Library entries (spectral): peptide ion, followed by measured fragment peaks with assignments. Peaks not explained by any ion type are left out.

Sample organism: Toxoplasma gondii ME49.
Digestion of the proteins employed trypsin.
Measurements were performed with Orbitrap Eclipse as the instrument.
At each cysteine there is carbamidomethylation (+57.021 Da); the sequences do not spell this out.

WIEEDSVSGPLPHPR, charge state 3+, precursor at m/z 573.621
- mz[110.071]=76 "immonium H"
- mz[159.092]=309 "immonium W"
- mz[175.119]=142 "y1+"
- mz[215.139]=72 "internal IE-CO"
- mz[243.135]=74 "internal IE"
- mz[253.646]=108 "y4++"
- mz[255.149]=362 "y2-NH3+"
- mz[272.175]=985 "y2+"
- mz[300.171]=121 "b2+"
- mz[358.714]=75 "y6++"
- mz[387.227]=69 "y7++"
- mz[430.742]=117 "y8++"
- mz[506.284]=992 "y4+"
- mz[619.370]=89 "y5+"
- mz[710.344]=152 "y13++"
- mz[716.419]=359 "y6+"
- mz[773.441]=469 "y7+"
- mz[860.473]=999 "y8+"
- mz[959.534]=121 "y9+"
- mz[1046.566]=94 "y10+"
- mz[1161.602]=93 "y11+"
How sure: secure

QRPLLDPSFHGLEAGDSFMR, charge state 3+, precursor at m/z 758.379
- mz[110.071]=286 "immonium H"
- mz[120.081]=101 "immonium F"
- mz[175.119]=172 "y1+"
- mz[183.149]=131 "internal PL-CO"
- mz[211.145]=179 "internal PL"
- mz[268.140]=98 "b2-NH3+"
- mz[285.167]=111 "b2+"
- mz[540.263]=236 "y4+"
- mz[610.281]=236 "y11++"
- mz[624.832]=164 "b11++"
- mz[723.416]=999 "b6+"
- mz[775.860]=436 "y14++"
- mz[776.361]=614 "y14++ iso1"
- mz[783.347]=177 "y7+"
- mz[907.490]=109 "b8+"
- mz[912.392]=294 "y8+"
- mz[1025.481]=155 "y9+"
- mz[1054.570]=312 "b9+"
- mz[1082.495]=605 "y10+"
How sure: secure

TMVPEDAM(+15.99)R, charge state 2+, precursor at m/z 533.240
- mz[175.120]=49 "y1+"
- mz[199.108]=42 "internal PE-CO"
- mz[205.100]=767 "a2+"
- mz[227.104]=36 "internal PE"
- mz[233.096]=933 "b2+"
- mz[329.194]=53 "y3-CH4SO+"
- mz[332.165]=62 "b3+"
- mz[335.661]=119 "y6-CH4SO++"
- mz[367.661]=510 "y6++"
- mz[393.192]=84 "y3+"
- mz[417.195]=52 "y7++"
- mz[444.220]=45 "y4-CH4SO+"
- mz[508.218]=75 "y4+"
- mz[573.265]=50 "y5-CH4SO+"
- mz[637.260]=95 "y5+"
- mz[670.316]=999 "y6-CH4SO+"
- mz[716.304]=27 "y6-H2O+"
- mz[717.284]=16 "y6-NH3+"
- mz[734.313]=979 "y6+"
- mz[769.382]=165 "y7-CH4SO+"
- mz[833.382]=179 "y7+"
How sure: secure